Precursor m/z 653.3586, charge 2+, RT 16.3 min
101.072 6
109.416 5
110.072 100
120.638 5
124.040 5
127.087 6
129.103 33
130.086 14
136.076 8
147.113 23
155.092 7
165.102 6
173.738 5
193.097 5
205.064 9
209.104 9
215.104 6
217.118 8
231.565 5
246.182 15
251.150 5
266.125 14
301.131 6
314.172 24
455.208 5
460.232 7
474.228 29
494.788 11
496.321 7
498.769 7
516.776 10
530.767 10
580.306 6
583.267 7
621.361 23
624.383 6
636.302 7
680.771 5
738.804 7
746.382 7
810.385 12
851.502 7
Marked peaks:
ion	m/z
immonium Q	101.072
immonium H	110.072
y1-18	129.103
y1-17	130.086
y1	147.113
b2	205.064
y2	246.182
int IH	251.150
int HQ	266.125
b4	455.208
b8(2+)	474.228
y8(2+)	494.788
y4	496.321
b9(2+)	530.767
b10(2+)	580.306
b5	583.267
precursor-64(2+)	621.361
y5	624.383
b7	810.385
y7	851.502
Leading candidate: GM[Oxidation]IHQVQHLVK - 0.99
Elemental formula: C57H96N18O15S
Calculated monoisotopic mass: 1304.7023 Da
Explained intensity: 68%
Backbone bonds with an ion: 9 of 10
Protein's organism: Anaerostipes caccae
Observed mass: 1304.703 Da
Order not fixed by the main ion series: G1-M2

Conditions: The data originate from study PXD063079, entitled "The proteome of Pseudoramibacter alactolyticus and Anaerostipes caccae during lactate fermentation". Species listed for the study: Anaerostipes caccae and Pseudoramibacter alactolyticus. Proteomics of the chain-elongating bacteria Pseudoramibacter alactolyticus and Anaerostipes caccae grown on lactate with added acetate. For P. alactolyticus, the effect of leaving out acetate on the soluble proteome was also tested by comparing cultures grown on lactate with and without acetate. Recorded for this sample: material: cells; time: mid-exponential phase. The digest was prepared with trypsin. The instrument was Q Exactive, and the fragmentation method was HCD.